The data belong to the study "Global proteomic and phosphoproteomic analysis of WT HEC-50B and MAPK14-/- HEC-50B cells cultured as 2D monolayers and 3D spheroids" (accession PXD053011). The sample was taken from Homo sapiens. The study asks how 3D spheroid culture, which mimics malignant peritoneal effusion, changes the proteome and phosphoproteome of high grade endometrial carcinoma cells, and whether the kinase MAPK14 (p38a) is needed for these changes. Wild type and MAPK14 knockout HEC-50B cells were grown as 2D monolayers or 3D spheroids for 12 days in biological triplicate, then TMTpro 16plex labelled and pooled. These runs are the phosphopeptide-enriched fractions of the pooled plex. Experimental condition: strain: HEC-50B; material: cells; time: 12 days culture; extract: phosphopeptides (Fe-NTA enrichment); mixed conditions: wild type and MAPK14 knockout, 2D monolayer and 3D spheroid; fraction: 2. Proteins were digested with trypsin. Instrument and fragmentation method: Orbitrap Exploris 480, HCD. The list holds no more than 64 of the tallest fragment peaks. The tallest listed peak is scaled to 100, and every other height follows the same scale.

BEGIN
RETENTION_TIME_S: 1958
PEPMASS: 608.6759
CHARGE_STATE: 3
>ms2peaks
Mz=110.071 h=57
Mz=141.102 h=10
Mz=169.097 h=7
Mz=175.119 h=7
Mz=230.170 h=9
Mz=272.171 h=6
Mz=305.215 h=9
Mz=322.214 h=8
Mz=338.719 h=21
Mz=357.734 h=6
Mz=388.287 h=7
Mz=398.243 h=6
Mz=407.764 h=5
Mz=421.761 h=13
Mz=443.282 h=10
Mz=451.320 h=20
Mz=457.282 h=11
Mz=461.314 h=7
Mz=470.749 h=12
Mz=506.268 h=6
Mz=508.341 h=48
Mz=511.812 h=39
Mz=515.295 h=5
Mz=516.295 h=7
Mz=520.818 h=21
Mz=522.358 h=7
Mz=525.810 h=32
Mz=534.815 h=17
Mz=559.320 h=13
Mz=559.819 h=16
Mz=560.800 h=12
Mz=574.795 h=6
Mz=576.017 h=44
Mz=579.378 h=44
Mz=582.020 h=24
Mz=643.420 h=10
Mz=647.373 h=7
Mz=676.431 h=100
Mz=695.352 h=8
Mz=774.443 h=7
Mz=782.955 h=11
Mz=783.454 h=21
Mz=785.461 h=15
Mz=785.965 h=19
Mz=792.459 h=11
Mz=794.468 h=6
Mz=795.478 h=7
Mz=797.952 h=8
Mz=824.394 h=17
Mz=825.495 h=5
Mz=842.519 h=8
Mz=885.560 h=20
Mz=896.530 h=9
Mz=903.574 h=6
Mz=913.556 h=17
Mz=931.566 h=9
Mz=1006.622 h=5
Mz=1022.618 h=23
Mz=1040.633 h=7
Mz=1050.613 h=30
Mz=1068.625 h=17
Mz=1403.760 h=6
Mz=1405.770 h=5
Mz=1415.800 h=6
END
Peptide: [TMTpro]-RLS[Phospho]AQAHPAGK[TMTpro]
Estimated confidence: 0.99
Modifications: a TMTpro tag on the N-terminus, phosphorylation on S3 and a TMTpro tag on K11
Calculated monoisotopic mass: 1823.0064 Da
Intensity explained: 53%
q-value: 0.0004
Protein match: Autophagy-related protein 2 homolog A (ATG2A, Q2TAZ0)
Position in protein: 401-411
Neutral mass: 1823.006 Da
Residues the ladder does not order: L2-Q5
Identified fragments: y4 at 676.431, immonium H at 110.071, y2 at 508.341, precursor-H3PO4^3 at 576.017, y3 at 579.378, b7-H3PO4^2 at 525.810, b7-H3PO4 at 1050.613, y4^2 at 338.719, y1 at 451.320, b6-H3PO4 at 913.556, b5-H3PO4^2 at 421.761, b5^2 at 470.749, b6-H3PO4^2 at 457.282, b3-H3PO4 at 643.420, PA-CO internal at 141.102, cleaved tag at 305.215, b5-H3PO4 at 842.519, b3-H3PO4^2 at 322.214, b1 at 461.314, PA internal at 169.097, b6^2 at 506.268, b4-H3PO4^2 at 357.734, b7^2 at 574.795